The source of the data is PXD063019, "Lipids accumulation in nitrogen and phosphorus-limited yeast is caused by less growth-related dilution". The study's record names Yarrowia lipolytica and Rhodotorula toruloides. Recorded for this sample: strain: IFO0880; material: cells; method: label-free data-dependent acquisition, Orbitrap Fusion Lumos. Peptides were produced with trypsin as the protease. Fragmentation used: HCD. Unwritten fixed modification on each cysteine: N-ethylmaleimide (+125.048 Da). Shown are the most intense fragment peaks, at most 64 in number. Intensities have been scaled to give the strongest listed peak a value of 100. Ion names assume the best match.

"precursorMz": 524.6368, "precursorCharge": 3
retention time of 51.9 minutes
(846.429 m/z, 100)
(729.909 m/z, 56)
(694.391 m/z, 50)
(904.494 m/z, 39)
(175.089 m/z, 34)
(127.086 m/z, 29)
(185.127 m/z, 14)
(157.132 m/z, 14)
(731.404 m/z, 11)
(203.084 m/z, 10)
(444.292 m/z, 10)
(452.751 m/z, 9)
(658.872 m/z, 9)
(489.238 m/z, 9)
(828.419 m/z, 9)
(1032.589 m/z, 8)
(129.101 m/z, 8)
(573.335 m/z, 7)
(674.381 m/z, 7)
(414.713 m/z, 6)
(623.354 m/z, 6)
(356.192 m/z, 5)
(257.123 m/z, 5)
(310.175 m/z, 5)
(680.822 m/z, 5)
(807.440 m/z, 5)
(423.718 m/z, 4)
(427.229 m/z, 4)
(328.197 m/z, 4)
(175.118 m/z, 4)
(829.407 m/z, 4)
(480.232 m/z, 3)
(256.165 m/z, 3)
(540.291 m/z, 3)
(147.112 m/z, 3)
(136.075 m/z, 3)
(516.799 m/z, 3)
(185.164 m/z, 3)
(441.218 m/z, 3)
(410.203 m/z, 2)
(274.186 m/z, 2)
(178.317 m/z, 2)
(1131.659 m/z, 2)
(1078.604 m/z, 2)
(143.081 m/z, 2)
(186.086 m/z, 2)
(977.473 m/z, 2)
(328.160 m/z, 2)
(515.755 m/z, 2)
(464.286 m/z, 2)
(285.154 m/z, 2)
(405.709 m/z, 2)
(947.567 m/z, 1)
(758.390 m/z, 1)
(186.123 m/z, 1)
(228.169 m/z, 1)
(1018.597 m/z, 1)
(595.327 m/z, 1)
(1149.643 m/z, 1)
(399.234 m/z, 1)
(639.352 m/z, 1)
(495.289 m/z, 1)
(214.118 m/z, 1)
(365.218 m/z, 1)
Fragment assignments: 729.909 -> y14++, 694.391 -> y13++, 904.494 -> y8, 185.127 -> b2, 157.132 -> a2, 452.751 -> y8++, 658.872 -> y12++, 1032.589 -> y9, 129.101 -> y1-H2O, 623.354 -> y11++, 356.192 -> internal AANV, 257.123 -> internal AAN, 310.175 -> y2, 807.440 -> y7, 256.165 -> b3, 147.112 -> y1, 136.075 -> imm. Y, 516.799 -> y9++, 441.218 -> y3, 1131.659 -> y10, 143.081 -> internal AA, 186.086 -> internal AN, 328.160 -> internal AAAN, 464.286 -> internal PPAVV, 285.154 -> internal ANV, 186.123 -> internal NV-CO, 228.169 -> a3, 595.327 -> internal PPAVVM, 639.352 -> y5, 214.118 -> internal NV, 365.218 -> internal PPAV
Possible peptides:
- IAAANVKPPAVVMYK [99%]
Mods: none | Elemental formula: C73H122N18O18S | Cleavages seen: 12 of 14 | Precursor neutral mass: 1570.889 Da | Termini: one end was not made by the enzyme | Order taken from the database: P9-A10